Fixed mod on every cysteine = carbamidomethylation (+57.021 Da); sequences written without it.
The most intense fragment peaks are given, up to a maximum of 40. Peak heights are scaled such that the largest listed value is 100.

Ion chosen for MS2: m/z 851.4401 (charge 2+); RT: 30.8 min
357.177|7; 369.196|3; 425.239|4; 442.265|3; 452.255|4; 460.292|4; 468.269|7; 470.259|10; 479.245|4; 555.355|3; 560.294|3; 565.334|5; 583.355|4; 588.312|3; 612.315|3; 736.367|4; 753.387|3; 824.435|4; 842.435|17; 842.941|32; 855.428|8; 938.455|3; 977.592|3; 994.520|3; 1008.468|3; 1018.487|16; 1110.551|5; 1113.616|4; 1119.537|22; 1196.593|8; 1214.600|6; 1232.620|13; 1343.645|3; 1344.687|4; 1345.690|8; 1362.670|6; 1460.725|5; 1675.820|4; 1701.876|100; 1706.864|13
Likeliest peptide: QIDLLTYCNLVHGR (prob. 99%)
Modifications: only the fixed ones
Calculated monoisotopic mass: 1700.8668 Da
Mass error: -0.7 ppm
Stretches of unproven order: Q1-I2, C8-L10, H12-R14
Fragment ions: {"357.177": "b3", "369.196": "y3", "442.265": "a4", "452.255": "b4-H2O", "468.269": "y4", "470.259": "b4", "565.334": "b5-H2O", "583.355": "b5", "842.435": "prec-H2O++", "842.941": "prec-NH3++", "855.428": "y7", "1018.487": "y8", "1119.537": "y9", "1214.600": "y10-H2O", "1232.620": "y10", "1345.690": "y11", "1460.725": "y12", "1701.876": "prec"}

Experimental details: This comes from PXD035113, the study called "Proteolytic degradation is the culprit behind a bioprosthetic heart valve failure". Sample: Homo sapiens. The study asks which factors drive structural valve deterioration of bioprosthetic heart valves fixed with ethylene glycol diglycidyl ether (EGDE) instead of glutaraldehyde. Proteomes of EGDE-treated bioprosthetic valves explanted because of structural valve deterioration were compared with native aortic valves excised for calcific aortic valve disease. Leaflet tissue homogenised in T-PER with protease inhibitors, acetone precipitation, urea, DTT/iodoacetamide, trypsin digestion, C18 ZipTip desalting; nanoUHPLC C18 (Bruker Fifteen column), timsTOF Pro DDA-PASEF, positive mode. Peptides were produced with trypsin as the protease.